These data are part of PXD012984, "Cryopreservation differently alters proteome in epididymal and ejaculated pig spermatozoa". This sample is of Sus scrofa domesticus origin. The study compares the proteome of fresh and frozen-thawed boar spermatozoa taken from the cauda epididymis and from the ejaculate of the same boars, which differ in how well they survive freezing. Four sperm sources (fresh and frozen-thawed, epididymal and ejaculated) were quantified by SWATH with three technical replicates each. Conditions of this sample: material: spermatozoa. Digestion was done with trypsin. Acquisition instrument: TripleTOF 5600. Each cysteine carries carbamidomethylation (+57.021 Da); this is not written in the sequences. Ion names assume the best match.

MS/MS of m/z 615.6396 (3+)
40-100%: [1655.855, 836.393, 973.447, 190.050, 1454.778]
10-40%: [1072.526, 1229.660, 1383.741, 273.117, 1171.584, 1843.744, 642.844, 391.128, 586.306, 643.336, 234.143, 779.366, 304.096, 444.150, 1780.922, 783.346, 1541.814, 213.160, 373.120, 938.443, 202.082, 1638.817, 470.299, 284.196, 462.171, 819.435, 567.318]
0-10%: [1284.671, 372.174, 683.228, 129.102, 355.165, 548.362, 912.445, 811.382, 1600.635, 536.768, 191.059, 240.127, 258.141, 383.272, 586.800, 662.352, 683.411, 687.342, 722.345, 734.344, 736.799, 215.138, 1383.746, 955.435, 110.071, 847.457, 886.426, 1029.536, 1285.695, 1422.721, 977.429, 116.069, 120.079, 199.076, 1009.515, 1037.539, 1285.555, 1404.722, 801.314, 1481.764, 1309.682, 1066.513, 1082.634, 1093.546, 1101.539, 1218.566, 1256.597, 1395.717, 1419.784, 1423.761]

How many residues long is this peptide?
The peptide is 18 residues long.

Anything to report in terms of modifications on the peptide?
Yes. Mods: acetylation on the N-terminus and oxidation on M1.

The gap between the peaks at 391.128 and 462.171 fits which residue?
The interval measures 71.043 and matches alanine (A), residue mass 71.037.

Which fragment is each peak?
* 234.14 = y2
* 722.35 = y7
* 779.37 = y8
* 836.39 = y9
* 973.45 = y10
* 1072.53 = y11
* 536.77 = y11++
* 1171.58 = y12
* 586.31 = y12++
* 1284.67 = y13
* 642.84 = y13++
* 1383.74 = y14
* 1454.78 = y15
* 1541.81 = y16
* 1655.86 = y17
* 190.05 = b1
* 304.10 = b2
* 391.13 = b3
* 462.17 = b4
* 1009.52 = b9
* 129.10 = y1-H2O
* 955.44 = y10-H2O
* 1638.82 = y17-NH3
* 819.44 = y17-H2O++
* 373.12 = b3-H2O
* 444.15 = b4-H2O
* 202.08 = internal-NS
* 213.16 = internal-VI
* 273.12 = internal-NSA
* 284.20 = internal-AVI
* 110.07 = Imm-H

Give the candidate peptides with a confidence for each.
1. [Acetyl]-M[Oxidation]NSAVIVVHGGGASCISK: 0.99

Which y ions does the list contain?
y2, y7, y8, y9, y10, y11, y12, y13, y14, y15, y16 and y17.

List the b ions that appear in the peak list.
b1, b2, b3, b4 and b9.

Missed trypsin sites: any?
None present.

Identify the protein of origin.
Isoaspartyl peptidase/L-asparaginase (ASRGL1, A0A4X1VGM4), residues 1 to 18 (other genes whose proteins hold it: 3).